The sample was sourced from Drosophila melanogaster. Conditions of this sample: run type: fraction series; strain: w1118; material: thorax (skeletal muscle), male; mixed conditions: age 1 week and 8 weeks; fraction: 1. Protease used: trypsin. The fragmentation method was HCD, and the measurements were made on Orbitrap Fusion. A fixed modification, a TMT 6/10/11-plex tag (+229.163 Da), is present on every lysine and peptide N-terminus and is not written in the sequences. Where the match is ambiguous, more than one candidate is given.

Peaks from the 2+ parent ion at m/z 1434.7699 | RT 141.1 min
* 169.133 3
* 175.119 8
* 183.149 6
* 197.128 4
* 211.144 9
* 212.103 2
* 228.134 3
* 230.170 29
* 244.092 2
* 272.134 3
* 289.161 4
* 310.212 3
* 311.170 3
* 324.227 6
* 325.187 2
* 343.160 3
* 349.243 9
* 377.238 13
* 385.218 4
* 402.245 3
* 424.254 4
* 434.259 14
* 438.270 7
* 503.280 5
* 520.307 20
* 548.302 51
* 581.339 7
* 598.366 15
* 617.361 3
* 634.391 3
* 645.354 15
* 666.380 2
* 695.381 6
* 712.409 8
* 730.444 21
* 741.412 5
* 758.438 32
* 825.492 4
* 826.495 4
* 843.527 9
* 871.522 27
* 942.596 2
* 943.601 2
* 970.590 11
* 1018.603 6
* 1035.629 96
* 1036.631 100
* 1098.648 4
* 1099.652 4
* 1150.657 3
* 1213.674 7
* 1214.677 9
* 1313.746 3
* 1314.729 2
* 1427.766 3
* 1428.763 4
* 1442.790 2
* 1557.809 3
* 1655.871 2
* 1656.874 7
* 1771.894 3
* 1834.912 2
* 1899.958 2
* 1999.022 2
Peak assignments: y1 at 175.119, y2 at 289.161, y3 at 402.245, y5 at 598.366, y6 at 712.409, y7 at 825.492, y9 at 1035.629, y10 at 1150.657, y12 at 1427.766, y14 at 1655.871, b1 at 377.238, b2 at 434.259, b3 at 548.302, b4 at 645.354, b5 at 758.438, b6 at 871.522, b7 at 970.590, b8 at 1098.648, b9 at 1213.674, y2-NH3 at 272.134, y3-NH3 at 385.218, y5-NH3 at 581.339, y6-NH3 at 695.381, y9-NH3 at 1018.603, b5-NH3 at 741.412, a1 at 349.243, a3 at 520.307, a4 at 617.361, a5 at 730.444, a6 at 843.527, a7 at 942.596, PV-CO internal at 169.133, PL-CO internal at 183.149, PV internal at 197.128, PL internal at 211.144, NP internal at 212.103, VQ internal at 228.134, QD internal at 244.092, PVL internal at 310.212, NPV internal at 311.170, PLL internal at 324.227, NPL internal at 325.187, VQD internal at 343.160, LNPV internal at 424.254, NPLL internal at 438.270, PILNPV internal at 634.391, PLLVQD internal at 666.380, cleaved tag at 230.170, y7 13C at 826.495, y9 13C at 1036.631, b8 13C at 1099.652, b9 13C at 1214.677, y12 13C at 1428.763
Interpretation: FGNPLLVQDVENYDPILNPVLNR
ID confidence: 99%
Other candidates: none
Formula: C128[13C]4H207N32[15N]O38; Calculated monoisotopic mass: 2867.5384 Da; Intensity explained: 95%; Bonds covered: 18 of 22; Taxon: Drosophila melanogaster; Measured neutral mass: 2867.525 Da